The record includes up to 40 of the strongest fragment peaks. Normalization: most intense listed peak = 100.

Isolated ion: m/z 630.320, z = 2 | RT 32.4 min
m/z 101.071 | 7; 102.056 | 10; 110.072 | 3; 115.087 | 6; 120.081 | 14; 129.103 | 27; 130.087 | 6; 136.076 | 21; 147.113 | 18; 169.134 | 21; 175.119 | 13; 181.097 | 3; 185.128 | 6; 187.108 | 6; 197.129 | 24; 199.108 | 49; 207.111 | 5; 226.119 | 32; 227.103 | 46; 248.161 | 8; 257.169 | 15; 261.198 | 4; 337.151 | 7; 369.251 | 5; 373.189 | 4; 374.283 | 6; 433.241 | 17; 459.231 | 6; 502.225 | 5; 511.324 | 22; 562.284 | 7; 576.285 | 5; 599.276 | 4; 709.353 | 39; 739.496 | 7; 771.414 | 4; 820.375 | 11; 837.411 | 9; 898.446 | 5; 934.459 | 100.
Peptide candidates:
* VPEPQFEGQTK 99%
Modifications: none
Matched intensity: 72%
Bonds covered: 8 of 10
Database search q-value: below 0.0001
Order taken from the database: V1-P2, G8-Q9
Peak labels:
101.07 → imm. Q
102.06 → imm. E
120.08 → imm. F
129.10 → y1-H2O+
130.09 → y1-NH3+
147.11 → y1+
169.13 → a2+
197.13 → b2+
199.11 → PE-CO internal
226.12 → PQ internal
227.10 → PE internal
248.16 → y2+
373.19 → PQF internal
433.24 → y4+
562.28 → y5+
709.35 → y6+
837.41 → y7+
934.46 → y8+

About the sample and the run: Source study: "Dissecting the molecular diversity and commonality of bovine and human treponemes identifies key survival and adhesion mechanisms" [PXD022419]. Experimental condition: material: cell pellet. For digestion, trypsin was used. The instrument was Q Exactive.